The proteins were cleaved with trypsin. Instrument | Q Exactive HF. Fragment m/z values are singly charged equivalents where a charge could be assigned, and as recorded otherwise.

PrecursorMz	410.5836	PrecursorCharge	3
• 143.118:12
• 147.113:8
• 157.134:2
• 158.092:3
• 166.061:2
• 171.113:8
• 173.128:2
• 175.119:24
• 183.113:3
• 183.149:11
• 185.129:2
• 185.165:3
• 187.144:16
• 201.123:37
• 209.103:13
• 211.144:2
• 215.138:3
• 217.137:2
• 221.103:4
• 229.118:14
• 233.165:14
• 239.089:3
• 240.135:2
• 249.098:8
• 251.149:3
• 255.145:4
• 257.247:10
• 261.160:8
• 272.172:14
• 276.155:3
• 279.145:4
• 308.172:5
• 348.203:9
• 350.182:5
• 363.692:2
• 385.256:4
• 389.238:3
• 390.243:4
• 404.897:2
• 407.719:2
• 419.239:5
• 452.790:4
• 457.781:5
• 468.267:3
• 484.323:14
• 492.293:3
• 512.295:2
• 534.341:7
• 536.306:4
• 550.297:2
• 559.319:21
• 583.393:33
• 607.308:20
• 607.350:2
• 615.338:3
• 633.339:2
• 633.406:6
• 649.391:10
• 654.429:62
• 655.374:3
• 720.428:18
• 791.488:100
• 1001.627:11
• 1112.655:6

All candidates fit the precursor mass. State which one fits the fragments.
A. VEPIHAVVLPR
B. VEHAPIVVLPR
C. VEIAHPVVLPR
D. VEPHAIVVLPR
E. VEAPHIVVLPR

Answer: A

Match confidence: 0.99
Peak labels: 791.488 is y(7), 654.429 is y(6), 201.123 is a(2), 583.393 is y(5), 175.119 is y(1), 484.323 is y(4), 229.118 is b(2), 272.172 is y(2), 209.103 is HA internal, 143.118 is AV-CO internal, 1001.627 is y(9), 183.149 is PI-CO internal, 348.203 is PIH internal, 171.113 is AV internal, 1112.655 is y(10)-H2O, 308.172 is HAV internal, 419.239 is PIHA internal, 385.256 is y(3), 452.790 is y(8)++, 255.145 is y(2)-NH3, 158.092 is y(1)-NH3, 251.149 is IH internal, 211.144 is PI internal